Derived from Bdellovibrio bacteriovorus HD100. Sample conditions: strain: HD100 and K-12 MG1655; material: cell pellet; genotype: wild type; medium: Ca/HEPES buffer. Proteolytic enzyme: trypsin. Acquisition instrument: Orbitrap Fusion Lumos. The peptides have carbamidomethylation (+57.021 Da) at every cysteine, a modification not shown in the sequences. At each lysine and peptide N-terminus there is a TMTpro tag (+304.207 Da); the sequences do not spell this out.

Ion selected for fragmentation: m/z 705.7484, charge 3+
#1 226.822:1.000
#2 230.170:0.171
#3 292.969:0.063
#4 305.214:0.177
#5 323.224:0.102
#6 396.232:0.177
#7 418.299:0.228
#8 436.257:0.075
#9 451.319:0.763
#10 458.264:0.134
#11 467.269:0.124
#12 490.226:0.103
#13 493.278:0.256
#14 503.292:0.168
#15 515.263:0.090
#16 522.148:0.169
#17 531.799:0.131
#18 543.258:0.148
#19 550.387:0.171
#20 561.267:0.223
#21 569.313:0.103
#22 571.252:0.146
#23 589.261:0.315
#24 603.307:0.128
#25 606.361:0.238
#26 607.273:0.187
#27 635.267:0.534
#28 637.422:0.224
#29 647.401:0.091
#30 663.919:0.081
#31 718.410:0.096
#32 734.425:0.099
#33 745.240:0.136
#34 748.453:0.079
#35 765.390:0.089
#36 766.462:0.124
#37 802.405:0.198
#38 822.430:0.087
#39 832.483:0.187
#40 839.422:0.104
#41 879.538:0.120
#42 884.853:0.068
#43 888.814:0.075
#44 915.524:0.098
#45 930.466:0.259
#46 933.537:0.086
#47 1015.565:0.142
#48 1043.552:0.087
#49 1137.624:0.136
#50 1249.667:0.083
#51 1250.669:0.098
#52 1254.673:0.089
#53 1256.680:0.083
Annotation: 451.319 -> y1; 550.387 -> y2; 637.422 -> y3; 766.462 -> y4; 879.538 -> y5; 418.299 -> b1; 647.401 -> b3; 832.483 -> b5; 933.537 -> b6; 1137.624 -> b8; 748.453 -> y4-H2O; 915.524 -> b6-H2O; 305.214 -> cleaved tag
Peptide: ITQGQTFGVIESVK
Chance of being right: 0.99
Other possibilities: none found
Cleavages seen: 10 of 13
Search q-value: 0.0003
Source protein: Glycine cleavage system H protein (gcvH, A0A1Z3NBC6)
Residues: 52-65
Protein's organism: Bdellovibrio bacteriovorus
Stretches of unproven order: T2-Q3, G4-Q5, F7-G8